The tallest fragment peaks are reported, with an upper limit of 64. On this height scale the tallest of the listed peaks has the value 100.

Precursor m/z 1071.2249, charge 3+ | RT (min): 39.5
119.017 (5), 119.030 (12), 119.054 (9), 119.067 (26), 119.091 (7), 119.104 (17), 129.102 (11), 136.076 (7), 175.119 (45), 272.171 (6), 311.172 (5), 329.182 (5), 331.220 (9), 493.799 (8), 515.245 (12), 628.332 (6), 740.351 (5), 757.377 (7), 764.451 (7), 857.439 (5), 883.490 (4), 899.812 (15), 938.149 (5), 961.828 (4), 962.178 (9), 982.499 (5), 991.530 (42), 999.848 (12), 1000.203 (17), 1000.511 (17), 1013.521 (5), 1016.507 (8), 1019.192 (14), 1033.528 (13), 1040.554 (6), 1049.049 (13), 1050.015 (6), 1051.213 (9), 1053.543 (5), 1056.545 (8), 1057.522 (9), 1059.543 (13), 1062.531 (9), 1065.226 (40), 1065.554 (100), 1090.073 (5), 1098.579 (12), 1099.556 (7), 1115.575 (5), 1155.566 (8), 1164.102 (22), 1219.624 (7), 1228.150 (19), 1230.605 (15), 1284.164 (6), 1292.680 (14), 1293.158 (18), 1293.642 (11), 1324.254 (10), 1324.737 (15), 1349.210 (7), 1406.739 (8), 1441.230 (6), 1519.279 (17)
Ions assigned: y1 = 175.119 | b3-H2O = 311.172 | b3 = 329.182 | y2 = 331.220 | y8^2 = 493.799 | b5 = 515.245 | b6 = 628.332 | b7-NH3 = 740.351 | b7 = 757.377 | y12^2 = 764.451 | y24^3 = 961.828 | y16^2 = 991.530 | y25^3 = 999.848 | b9 = 1016.507 | y26^3 = 1033.528 | y17^2 = 1049.049 | prec-H2O^3 = 1065.226 | prec-NH3^3 = 1065.554 | y18-NH3^2 = 1090.073 | y18^2 = 1098.579 | b10 = 1115.575 | y19^2 = 1164.102 | y20-NH3^2 = 1219.624 | y20^2 = 1228.150 | b11 = 1230.605 | y21-NH3^2 = 1284.164 | y21^2 = 1292.680 | y22^2 = 1349.210 | y23^2 = 1406.739 | b25^2 = 1441.230 | b26^2 = 1519.279
Top hit: LTNADLEKMVDTSHEWIIERTGIVERR - 99%
Molecular formula: C138H227N41O45S | From protein: Beta-ketoacyl-[acyl-carrier-protein] synthase III (fabH, B2UPJ0) | Protein positions: 28-54 | Protein's organism: Akkermansia muciniphila | Stretches of unproven order: T12-E15, W16-E19, R20-E25

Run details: Biological source: Akkermansia muciniphila ATCC BAA-835. Sample conditions: strain: MucT (ATCC BAA-835); material: cells; medium: basal medium; treatment: vehicle control; time: 21 h. The protein sample was treated with trypsin for digestion. The instrument was Orbitrap Exploris 480, and the fragmentation method was HCD.